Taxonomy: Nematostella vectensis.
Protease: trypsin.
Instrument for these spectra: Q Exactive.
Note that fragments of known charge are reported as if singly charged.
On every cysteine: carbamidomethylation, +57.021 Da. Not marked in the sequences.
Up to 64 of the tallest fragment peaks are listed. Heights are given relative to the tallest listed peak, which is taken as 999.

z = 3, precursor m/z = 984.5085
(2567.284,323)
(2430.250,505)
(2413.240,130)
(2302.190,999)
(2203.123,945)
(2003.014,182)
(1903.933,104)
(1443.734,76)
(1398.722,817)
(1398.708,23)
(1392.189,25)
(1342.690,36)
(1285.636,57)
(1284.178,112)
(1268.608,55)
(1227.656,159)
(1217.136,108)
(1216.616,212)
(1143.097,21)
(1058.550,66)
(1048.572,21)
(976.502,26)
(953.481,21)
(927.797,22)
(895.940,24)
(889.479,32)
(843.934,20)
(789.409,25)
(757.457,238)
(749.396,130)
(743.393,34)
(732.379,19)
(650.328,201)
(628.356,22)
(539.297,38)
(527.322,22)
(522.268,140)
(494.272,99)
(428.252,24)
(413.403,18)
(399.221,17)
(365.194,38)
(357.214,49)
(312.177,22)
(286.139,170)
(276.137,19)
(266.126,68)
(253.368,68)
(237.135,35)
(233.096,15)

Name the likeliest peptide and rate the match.
GIDVHQVSLVINYDLPSNRENYIHR
Confidence: 99%

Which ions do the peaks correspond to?
312.177: y2 +HR; 1285.636: y10; 1398.722: y11 +L; 895.940: y14^2 +NYD; 1903.933: y15 +I; 2003.014: y16 +V; 1058.550: y17^2 +L; 2203.123: y18 +S; 2302.190: y19 +V; 2430.250: y20 +Q; 2567.284: y21 +H; 1284.178: y21^2; 286.139: b3 +GID; 522.268: b5 +VH; 650.328: b6 +Q; 749.396: b7 +V; 1048.572: b10 +SLV; 1268.608: y10-17; 1143.097: y19-17^2; 2413.240: y20-17; 732.379: b7-17; 494.272: a5; 237.135: int. VH; 266.126: int. HQ; 365.194: int. VHQ; 428.252: int. QVSL

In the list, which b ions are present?
b3, b5, b6, b7 and b10.

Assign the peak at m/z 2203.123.
Assignment for m/z 2203.123: y18, i.e. the last 18 residues (SLVINYDLPSNRENYIHR), charge 1+.

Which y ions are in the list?
y2, y10, y11, y14, y15, y16, y17, y18, y19, y20 and y21.

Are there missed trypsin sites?
1 found, after R19.